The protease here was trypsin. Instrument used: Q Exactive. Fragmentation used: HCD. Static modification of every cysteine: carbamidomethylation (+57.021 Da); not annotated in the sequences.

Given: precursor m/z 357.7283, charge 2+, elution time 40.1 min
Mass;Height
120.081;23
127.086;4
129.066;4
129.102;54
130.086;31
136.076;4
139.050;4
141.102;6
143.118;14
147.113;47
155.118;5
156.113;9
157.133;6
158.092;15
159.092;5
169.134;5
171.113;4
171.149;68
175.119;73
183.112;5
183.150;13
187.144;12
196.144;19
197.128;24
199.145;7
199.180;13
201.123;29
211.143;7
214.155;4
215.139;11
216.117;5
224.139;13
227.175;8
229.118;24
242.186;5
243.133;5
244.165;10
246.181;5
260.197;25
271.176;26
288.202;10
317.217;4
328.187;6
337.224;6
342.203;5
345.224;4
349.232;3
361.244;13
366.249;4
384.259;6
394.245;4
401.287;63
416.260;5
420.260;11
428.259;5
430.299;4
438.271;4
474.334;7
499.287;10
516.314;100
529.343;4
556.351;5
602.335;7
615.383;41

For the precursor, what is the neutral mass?
713.442 Da, calculated as (m/z − 1.00728) × 2.

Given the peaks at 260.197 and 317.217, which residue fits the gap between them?
The peaks are 57.020 apart, matching glycine (G) with residue mass 57.021.

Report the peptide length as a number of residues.
It contains 7 residues.

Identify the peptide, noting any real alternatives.
VVQAGLK (0.95)

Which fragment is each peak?
516.314 [y5]; 171.149 [a2]; 129.102 [y1-H2O]; 147.113 [y1]; 615.383 [y6]; 130.086 [y1-NH3]; 260.197 [y2]; 499.287 [y5-NH3]; 199.145 [b2]; 242.186 [y2-H2O]; 317.217 [y3]

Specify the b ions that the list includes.
b2.

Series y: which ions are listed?
y1, y2, y3, y5 and y6.